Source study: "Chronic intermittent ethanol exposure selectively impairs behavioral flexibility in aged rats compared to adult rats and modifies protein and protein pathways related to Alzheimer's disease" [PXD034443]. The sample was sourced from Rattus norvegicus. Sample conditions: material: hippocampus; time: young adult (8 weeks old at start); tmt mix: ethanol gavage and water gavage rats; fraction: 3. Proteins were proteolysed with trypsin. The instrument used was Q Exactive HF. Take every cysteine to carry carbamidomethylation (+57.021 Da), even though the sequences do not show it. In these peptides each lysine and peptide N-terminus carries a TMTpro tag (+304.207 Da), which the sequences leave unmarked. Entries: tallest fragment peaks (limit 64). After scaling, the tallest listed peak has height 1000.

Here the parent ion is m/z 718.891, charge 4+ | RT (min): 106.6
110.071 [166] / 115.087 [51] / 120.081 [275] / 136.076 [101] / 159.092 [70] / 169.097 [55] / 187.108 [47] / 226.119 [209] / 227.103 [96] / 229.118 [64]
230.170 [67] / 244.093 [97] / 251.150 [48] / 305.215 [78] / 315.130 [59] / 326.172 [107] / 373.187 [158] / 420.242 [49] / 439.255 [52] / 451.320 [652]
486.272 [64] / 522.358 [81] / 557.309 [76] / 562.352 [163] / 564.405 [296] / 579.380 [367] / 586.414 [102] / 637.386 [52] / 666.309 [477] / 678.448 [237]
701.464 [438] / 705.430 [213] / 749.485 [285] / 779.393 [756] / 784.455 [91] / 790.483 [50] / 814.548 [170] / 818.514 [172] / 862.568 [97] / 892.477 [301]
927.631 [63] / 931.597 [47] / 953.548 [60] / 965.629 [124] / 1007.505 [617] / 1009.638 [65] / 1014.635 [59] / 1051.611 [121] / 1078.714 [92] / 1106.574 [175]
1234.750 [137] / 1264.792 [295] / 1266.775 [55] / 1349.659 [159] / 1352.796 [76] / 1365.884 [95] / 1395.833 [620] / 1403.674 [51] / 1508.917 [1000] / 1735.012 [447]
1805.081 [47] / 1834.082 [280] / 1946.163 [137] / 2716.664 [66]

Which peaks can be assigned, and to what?
120.081 is imm F, 169.097 is int. AP, 226.119 is int. PQ, 229.118 is int. DL, 244.093 is int. NE, 305.215 is tag ion, 315.130 is int. NEA, 373.187 is int. PQF, 420.242 is b1, 451.320 is y1, 486.272 is int. PQFL, 557.309 is int. PQFLA, 562.352 is y2-NH3, 579.380 is y2, 666.309 is b3, 678.448 is y3, 749.485 is y4, 779.393 is b4, 862.568 is y5, 892.477 is b5, 1007.505 is b6, 1009.638 is y6, 1106.574 is b7, 1234.750 is y8, 1349.659 is b9, 1403.674 is b10-NH3

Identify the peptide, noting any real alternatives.
DMDLIDVNEAFAPQFLAVQK
Assignment confidence: near certain